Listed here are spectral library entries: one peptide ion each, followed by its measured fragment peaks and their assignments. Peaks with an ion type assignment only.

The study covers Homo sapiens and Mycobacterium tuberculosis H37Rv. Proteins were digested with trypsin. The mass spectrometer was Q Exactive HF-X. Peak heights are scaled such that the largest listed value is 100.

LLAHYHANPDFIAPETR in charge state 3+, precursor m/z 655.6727
  110.0710 <34> (Imm-H)
  120.0810 <42> (Imm-F)
  136.0750 <36> (Imm-Y)
  175.1190 <31> (y1)
  199.1800 <46> (a2)
  213.0870 <35> (PD internal)
  227.1750 <21> (b2)
  276.1660 <34> (y2)
  360.1540 <20> (PDF internal)
  460.7400 <39> (b8²⁺)
  502.2620 <74> (y4)
  509.2700 <14> (b9²⁺)
  566.7790 <66> (b10²⁺)
  573.2990 <100> (y5)
  686.3820 <53> (y6)
  806.4260 <20> (b7)
  833.4500 <46> (y7)
  920.4720 <27> (b8)
  948.4720 <19> (y8)
  1027.5150 <15> (y9-H2O)
  1045.5291 <26> (y9)
Estimated confidence: confident

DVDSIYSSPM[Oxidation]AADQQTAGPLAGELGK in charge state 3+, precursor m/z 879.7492
  101.0710 <12> (Imm-Q)
  129.1020 <29> (y1-H2O)
  136.0760 <15> (Imm-Y)
  187.1080 <44> (a2)
  201.1240 <14> (SI internal)
  204.1340 <24> (y2)
  215.1030 <51> (b2)
  316.1320 <18> (PM[Oxidation]A internal)
  317.2180 <20> (y3)
  330.1290 <22> (b3)
  399.1510 <68> (b4-H2O)
  417.1620 <45> (b4)
  502.1960 <20> (PM[Oxidation]AAD internal)
  502.2510 <13> (a5)
  503.2830 <30> (y5)
  512.2360 <40> (b5-H2O)
  530.2450 <16> (b5)
  574.3180 <33> (y6)
  630.2530 <16> (PM[Oxidation]AADQ internal)
  784.4540 <46> (y8)
  841.4810 <100> (y9)
  853.9400 <23> (y18-CH4SO²⁺)
  885.9380 <31> (y18²⁺)
  912.5140 <52> (y10)
  1013.5620 <36> (y11)
  1141.6260 <19> (y12)
  1252.6420 <16> (y13-NH3)
  1526.7729 <13> (y16)
Estimated confidence: confident

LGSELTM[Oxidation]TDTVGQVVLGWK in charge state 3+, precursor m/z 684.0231
  101.0710 <12> (Imm-Q)
  129.1020 <38> (y1-H2O)
  130.0860 <23> (y1-NH3)
  143.1180 <11> (a2)
  147.1130 <37> (y1)
  159.0920 <14> (Imm-W)
  171.1130 <15> (b2)
  186.0880 <33> (GQ internal)
  217.0820 <16> (SE internal)
  258.1460 <12> (b3)
  387.1870 <13> (b4)
  390.2140 <48> (y3)
  500.2750 <11> (b5)
  503.2970 <42> (y4)
  602.3670 <61> (y5)
  701.4380 <46> (y6)
  829.4890 <11> (y7)
  831.3970 <15> (b8-H2O)
  869.4890 <24> (y8-NH3)
  886.5150 <100> (y8)
  964.4290 <13> (b9)
  985.5840 <18> (y9)
  1047.4680 <26> (b10-H2O)
  1065.4821 <21> (b10)
  1086.6350 <12> (y10)
Estimated confidence: confident

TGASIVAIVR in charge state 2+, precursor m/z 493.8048
  131.0810 <27> (a2)
  159.0760 <90> (b2)
  175.1180 <97> (y1)
  230.1140 <28> (b3)
  299.1350 <27> (b4-H2O)
  458.3090 <39> (y4)
  557.3760 <100> (y5)
  670.4600 <42> (y6)
  757.4910 <75> (y7)
  828.5320 <27> (y8)
Estimated confidence: confident

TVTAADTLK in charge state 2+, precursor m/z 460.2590
  129.1020 <11> (y1-H2O)
  130.0860 <5> (y1-NH3)
  145.0970 <3> (TA-CO internal)
  147.1130 <9> (y1)
  159.0760 <7> (AD-CO internal)
  173.0920 <4> (TA internal)
  173.1290 <100> (a2)
  187.0720 <9> (AD internal)
  201.1230 <20> (b2)
  215.1390 <4> (TL internal)
  260.1970 <4> (y2)
  359.1560 <4> (TAAD internal)
  361.2450 <9> (y3)
  618.3460 <10> (y6)
  701.3850 <5> (y7-H2O)
  719.3940 <49> (y7)
Estimated confidence: confident